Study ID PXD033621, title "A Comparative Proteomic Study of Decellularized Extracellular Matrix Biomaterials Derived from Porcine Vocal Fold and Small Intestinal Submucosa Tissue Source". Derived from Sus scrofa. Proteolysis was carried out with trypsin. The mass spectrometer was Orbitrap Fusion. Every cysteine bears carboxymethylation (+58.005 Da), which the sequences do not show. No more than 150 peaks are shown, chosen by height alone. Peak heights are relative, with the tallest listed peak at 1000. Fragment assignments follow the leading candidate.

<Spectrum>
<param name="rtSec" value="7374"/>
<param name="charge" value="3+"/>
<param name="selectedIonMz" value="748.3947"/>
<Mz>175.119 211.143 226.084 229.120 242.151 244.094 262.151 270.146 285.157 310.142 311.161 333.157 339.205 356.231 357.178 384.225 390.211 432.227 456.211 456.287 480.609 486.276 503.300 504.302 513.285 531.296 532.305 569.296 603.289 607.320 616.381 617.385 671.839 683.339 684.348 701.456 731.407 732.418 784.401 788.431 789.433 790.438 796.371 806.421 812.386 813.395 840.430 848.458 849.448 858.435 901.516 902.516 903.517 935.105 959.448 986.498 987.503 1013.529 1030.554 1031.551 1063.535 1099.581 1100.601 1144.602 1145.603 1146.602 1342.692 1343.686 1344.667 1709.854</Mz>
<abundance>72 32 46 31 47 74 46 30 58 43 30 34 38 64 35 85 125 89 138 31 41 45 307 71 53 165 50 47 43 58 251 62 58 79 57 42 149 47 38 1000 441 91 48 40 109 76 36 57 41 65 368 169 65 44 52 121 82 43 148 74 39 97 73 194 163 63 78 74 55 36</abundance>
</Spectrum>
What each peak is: 175.119 [y1 +R], 262.151 [y2 +S], 390.211 [y3 +Q], 503.300 [y4 +L], 616.381 [y5 +L], 731.407 [y6 +D], 788.431 [y7 +G], 901.516 [y8 +I], 1030.554 [y9 +E], 1144.602 [y10 +N], 384.225 [b5], 531.296 [b6 +F], 858.435 [b9 +PTE], 986.498 [b10 +Q], 1099.581 [b11 +I], 486.276 [y4-NH3], 1013.529 [y9-NH3], 513.285 [b6-H2O], 840.430 [b9-H2O], 356.231 [a5], 226.084 [internal NE-H2O], 229.120 [internal DL], 242.151 [internal QI], 244.094 [internal NE], 285.157 [internal GVGA], 357.178 [internal INE], 456.211 [internal PTEQ], 569.296 [internal PTEQI], 683.339 [internal PTEQIN], 504.302 [y4 isotope], 617.385 [y5 isotope], 684.348 [internal PTEQIN isotope], 789.433 [y7 isotope], 790.438 [y7 2nd isotope], 902.516 [y8 isotope], 903.517 [y8 2nd isotope], 987.503 [b10 isotope], 1031.551 [y9 isotope], 1145.603 [y10 isotope], 1146.602 [y10 2nd isotope]
Proposed peptides:
- VGVGAFPTEQINEIGDLLQSR	0.99
PTMs: none | Chemical formula: C98H159N27O33 | Share of listed intensity explained: 78% | Bonds covered: 14 of 20 | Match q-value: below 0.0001 | Neutral mass: 2242.162 Da